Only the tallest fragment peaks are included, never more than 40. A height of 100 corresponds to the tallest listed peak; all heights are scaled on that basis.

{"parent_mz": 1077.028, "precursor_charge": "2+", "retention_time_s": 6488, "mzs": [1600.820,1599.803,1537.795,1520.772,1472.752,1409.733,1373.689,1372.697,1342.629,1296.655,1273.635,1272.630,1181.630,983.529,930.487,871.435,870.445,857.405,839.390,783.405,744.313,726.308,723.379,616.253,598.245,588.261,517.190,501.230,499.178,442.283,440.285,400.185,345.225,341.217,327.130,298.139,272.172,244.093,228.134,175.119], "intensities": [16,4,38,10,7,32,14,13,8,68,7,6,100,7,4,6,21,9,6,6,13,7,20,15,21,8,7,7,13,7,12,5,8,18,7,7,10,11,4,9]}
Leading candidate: DGATDGVQIDPTLFSQYGIR [high]
Molecular formula: C94H145N25O33
Calculated monoisotopic mass: 2152.0437 Da
Source protein: Periplasmic protein TrbC (trbC, P18473)
Neutral mass: 2152.041 Da
Fragment ions: 1181.630 [y10], 1296.655 [y11], 1537.795 [y13], 1409.733 [y12], 598.245 [b7-H2O], 870.445 [y7], 723.379 [y6], 341.217 [VQI internal], 616.253 [b7], 744.313 [b8], 499.178 [b6-H2O], 244.093 [b3], 1520.772 [y13-NH3], 175.119 [y1], 857.405 [b9], 588.261 [a7], 345.225 [y3], 726.308 [b8-H2O], 327.130 [b4-H2O], 517.190 [b6], 983.529 [y8], 839.390 [b9-H2O], 228.134 [VQ internal]

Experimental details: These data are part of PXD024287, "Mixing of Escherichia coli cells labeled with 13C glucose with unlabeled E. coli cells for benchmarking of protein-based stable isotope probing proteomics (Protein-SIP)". The sample under study is from Escherichia coli. Sample details: strain: K-12; material: cell pellet; medium: M9 minimal medium with glucose. Protease used: trypsin. Spectra from Q Exactive Plus, fragmentation method HCD.